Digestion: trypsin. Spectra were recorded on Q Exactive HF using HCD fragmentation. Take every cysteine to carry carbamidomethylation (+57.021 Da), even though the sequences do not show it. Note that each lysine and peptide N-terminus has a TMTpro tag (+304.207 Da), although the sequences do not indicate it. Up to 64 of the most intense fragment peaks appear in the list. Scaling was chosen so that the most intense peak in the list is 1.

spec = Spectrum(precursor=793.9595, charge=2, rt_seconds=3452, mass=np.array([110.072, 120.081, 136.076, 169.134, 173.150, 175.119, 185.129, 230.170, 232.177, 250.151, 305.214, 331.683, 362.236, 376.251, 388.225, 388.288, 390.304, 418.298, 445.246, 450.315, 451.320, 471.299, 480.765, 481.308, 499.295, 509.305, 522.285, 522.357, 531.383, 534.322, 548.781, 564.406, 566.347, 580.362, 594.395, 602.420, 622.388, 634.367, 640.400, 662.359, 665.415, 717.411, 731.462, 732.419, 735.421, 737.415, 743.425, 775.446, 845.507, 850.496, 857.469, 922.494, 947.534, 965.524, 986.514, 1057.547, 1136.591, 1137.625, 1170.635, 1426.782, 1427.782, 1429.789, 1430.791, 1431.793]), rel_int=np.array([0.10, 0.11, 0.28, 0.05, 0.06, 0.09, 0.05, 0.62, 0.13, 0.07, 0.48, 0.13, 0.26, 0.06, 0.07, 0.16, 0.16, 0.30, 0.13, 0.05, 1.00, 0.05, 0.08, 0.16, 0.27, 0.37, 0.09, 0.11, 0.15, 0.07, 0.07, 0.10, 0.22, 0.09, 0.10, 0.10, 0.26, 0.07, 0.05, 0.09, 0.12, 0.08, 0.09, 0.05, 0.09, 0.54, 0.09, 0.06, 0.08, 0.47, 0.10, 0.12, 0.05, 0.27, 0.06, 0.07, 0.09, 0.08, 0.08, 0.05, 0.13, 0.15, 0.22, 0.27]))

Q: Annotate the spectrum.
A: 451.320 (y1); 566.347 (y2); 665.415 (y3); 850.496 (y5); 965.524 (y6); 362.236 (b1); 509.305 (b2); 622.388 (b3); 737.415 (b4); 922.494 (b6); 1136.591 (b8); 481.308 (a2); 594.395 (a3); 120.081 (Imm-F); 305.214 (cleaved tag)

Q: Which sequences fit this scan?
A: GFLN[Deamidated]GQVDK
Match probability: 99%

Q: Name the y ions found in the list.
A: y1, y2, y3, y5 and y6.